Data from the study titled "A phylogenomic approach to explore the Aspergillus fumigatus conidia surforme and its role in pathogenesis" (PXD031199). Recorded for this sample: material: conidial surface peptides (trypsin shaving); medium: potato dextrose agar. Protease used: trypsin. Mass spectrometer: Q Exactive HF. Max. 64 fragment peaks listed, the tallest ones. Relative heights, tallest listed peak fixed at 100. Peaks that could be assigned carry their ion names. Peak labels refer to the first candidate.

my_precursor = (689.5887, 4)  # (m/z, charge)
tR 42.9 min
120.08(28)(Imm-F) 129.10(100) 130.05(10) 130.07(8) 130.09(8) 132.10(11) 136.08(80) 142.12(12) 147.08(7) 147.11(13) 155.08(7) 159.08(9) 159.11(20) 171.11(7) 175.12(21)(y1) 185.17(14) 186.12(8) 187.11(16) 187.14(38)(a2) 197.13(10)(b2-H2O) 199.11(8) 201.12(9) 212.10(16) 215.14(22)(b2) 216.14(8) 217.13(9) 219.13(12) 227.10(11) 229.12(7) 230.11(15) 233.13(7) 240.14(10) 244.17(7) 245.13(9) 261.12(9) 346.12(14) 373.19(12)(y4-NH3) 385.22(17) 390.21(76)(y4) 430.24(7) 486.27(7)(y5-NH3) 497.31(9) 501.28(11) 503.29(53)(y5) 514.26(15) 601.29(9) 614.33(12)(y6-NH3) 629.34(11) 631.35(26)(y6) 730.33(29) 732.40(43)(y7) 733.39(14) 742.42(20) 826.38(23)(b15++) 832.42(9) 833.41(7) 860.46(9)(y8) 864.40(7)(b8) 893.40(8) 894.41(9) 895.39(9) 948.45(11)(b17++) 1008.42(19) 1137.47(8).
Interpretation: LTDGSKFDSSVDRNEPFQTQIGTGR
ID confidence: probable
Modified residues: none | Molecular formula: C116H183N35O43 | Calculated mass: 2754.3209 Da | Precursor neutral mass: 2754.326 Da | Stretches of unproven order: L1-T2, D3-D8, S9-E15, P16-F17, G22-G24